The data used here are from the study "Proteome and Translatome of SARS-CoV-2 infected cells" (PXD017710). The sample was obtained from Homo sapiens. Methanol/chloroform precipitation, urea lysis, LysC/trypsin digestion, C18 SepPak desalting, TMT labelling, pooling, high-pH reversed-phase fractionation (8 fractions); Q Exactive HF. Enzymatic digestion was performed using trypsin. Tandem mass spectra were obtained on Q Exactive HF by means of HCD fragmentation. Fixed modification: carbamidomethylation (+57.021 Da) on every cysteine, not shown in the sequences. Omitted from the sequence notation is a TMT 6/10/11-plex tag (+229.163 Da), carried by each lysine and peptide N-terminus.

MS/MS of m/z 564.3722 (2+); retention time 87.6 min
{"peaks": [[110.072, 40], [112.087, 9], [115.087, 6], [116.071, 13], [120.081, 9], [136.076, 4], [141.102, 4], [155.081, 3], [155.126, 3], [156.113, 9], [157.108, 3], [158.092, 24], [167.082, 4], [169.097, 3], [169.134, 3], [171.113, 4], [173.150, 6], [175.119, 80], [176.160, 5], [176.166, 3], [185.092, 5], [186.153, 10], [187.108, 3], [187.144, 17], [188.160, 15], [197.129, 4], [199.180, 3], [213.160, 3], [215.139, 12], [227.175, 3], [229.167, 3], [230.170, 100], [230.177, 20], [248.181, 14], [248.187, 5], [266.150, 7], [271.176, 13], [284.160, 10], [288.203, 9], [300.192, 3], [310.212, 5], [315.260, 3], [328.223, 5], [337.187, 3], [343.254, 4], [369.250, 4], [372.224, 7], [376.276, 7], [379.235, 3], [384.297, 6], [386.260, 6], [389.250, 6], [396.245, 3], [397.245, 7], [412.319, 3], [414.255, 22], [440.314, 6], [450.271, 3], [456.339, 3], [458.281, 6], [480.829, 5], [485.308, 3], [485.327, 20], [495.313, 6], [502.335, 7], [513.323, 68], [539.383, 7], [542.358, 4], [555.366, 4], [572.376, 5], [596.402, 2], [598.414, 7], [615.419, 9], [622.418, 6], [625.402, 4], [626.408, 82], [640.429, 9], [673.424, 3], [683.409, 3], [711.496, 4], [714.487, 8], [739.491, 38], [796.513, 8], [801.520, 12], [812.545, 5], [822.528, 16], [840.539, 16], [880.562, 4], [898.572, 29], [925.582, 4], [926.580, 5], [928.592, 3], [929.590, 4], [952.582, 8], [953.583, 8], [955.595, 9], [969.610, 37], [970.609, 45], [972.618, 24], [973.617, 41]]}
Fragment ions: y1 175.119, y2 288.203, y3 389.250, y4 502.335, y5 615.419, y6 714.487, y7 801.520, b2 414.255, b3 513.323, b4 626.408, b5 739.491, b6 840.539, y1-18 157.108, y1-17 158.092, y2-17 271.176, y3-17 372.224, y4-17 485.308, b2-18 396.245, b3-18 495.313, b6-18 822.528, a2 386.260, a3 485.327, a4 598.414, a5 711.496, a6 812.545, parent-18^2+ 555.366, int. SVL 300.192, int. LLT-18 310.212, int. LLT 328.223, Imm-R-17 112.087, intact tag 230.170
Top hit: PSVLLTLR
Probability correct: 99%
PTMs: only the fixed ones
Chemical formula: C49[13C]4H95N12[15N]O13
Theoretical neutral mass: 1126.7277 Da
Precursor error: +1.9 ppm
Matched intensity: 50%
From protein: Xaa-Pro dipeptidase (PEPD, P12955)
Position in protein: 141-148
Taxon: Homo sapiens
Precursor neutral mass: 1126.730 Da